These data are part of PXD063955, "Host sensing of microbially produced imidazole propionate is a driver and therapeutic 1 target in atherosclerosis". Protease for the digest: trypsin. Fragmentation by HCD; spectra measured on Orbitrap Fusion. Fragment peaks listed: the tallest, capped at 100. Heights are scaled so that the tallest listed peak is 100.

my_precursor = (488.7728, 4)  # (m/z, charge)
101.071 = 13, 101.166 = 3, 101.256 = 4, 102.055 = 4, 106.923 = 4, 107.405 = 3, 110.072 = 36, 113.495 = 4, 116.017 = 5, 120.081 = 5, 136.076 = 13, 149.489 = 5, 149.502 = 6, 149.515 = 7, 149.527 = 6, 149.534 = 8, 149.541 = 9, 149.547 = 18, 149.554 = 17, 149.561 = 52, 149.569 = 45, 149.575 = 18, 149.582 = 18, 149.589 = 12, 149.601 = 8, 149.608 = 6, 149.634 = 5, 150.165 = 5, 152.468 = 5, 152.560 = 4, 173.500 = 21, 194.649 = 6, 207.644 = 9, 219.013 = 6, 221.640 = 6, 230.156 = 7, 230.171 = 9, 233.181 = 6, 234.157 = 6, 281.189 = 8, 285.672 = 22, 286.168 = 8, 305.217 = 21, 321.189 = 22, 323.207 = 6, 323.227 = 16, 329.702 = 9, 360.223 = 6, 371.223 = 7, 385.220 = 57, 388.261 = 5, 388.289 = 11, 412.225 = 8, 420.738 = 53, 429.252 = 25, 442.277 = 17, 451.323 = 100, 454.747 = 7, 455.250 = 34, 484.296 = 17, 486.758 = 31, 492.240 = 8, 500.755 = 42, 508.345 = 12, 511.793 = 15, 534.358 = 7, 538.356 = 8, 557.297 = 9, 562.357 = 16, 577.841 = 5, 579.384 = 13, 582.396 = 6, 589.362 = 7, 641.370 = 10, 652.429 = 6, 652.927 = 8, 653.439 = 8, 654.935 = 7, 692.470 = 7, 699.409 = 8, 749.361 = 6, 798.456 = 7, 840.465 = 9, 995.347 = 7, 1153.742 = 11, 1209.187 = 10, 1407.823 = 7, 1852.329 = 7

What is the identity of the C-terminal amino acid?
Lysine [K].

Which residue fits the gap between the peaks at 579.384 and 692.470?
Delta = 113.086; match: leucine or isoleucine (L/I) (residue mass 113.084).

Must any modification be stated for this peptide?
Yes. What should be reported: a TMTpro tag on the N-terminus, carbamidomethylation on C6, oxidation on M8 and a TMTpro tag on K11.

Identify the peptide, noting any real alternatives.
1. (tmtpro)-HQAQAC(cam)LM(ox)LQK(tmtpro) - 99%

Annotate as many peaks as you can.
m/z 451.323: y1
m/z 579.384: y2
m/z 692.470: y3
m/z 442.277: b1
m/z 221.640: b1^2
m/z 285.672: b2^2
m/z 641.370: b3
m/z 321.189: b3^2
m/z 385.220: b4^2
m/z 840.465: b5
m/z 420.738: b5^2
m/z 500.755: b6^2
m/z 557.297: b7^2
m/z 562.357: y2-NH3
m/z 412.225: b5-NH3^2
m/z 492.240: b6-NH3^2
m/z 101.071: immonium Q
m/z 110.072: immonium H
m/z 305.217: whole tag